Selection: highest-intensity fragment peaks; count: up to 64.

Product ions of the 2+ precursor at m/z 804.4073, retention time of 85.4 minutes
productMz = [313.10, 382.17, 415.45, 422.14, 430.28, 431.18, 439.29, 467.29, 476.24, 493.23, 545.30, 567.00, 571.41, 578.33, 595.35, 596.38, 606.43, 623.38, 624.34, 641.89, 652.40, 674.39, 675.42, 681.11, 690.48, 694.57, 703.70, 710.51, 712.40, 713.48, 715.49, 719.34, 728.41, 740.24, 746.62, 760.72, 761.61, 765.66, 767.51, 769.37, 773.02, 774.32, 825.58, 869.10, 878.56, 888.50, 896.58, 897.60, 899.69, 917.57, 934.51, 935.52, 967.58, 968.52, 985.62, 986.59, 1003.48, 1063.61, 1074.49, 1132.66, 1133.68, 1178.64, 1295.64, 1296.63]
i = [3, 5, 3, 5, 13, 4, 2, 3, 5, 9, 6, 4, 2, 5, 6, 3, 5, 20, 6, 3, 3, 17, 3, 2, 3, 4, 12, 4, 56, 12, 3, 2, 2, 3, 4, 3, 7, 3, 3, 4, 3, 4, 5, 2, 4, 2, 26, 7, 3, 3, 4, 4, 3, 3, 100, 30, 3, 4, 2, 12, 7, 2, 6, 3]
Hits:
  ALQYFPTIEDPSAR: 0.99
Modified residues: none | Monoisotopic mass: 1606.7991 Da | Precursor mass error: +0.6 ppm | Bond coverage: 8 of 13 | Residues whose order the peaks leave open: A1-L2, T7-I8, P11-R14
Interpreted peaks: [(430.28, "y4"), (545.30, "y5"), (674.39, "y6"), (888.50, "y8"), (985.62, "y9"), (493.23, "y9++"), (1132.66, "y10"), (1295.64, "y11"), (712.40, "y12++"), (476.24, "b4"), (623.38, "b5"), (934.51, "b8"), (1063.61, "b9"), (1178.64, "b10"), (967.58, "y9-H2O"), (968.52, "y9-NH3"), (606.43, "b5-NH3"), (917.57, "b8-NH3"), (595.35, "a5"), (431.18, "y4 iso1"), (624.34, "b5 iso1"), (675.42, "y6 iso1"), (986.59, "y9 iso1"), (1133.68, "y10 iso1"), (1296.63, "y11 iso1")]

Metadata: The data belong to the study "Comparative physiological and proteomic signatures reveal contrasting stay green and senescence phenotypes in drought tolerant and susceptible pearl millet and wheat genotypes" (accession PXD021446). Species in the dataset: Triticum aestivum and [Pennisetum] glaucum subsp. monodii. Sample details: extract: total protein, SDS-PAGE pre-fractionated, in-gel tryptic digest. enzyme=trypsin. How were the spectra acquired? On LTQ Orbitrap Elite, using CID. Fragment m/z values are accurate only to about 0.5.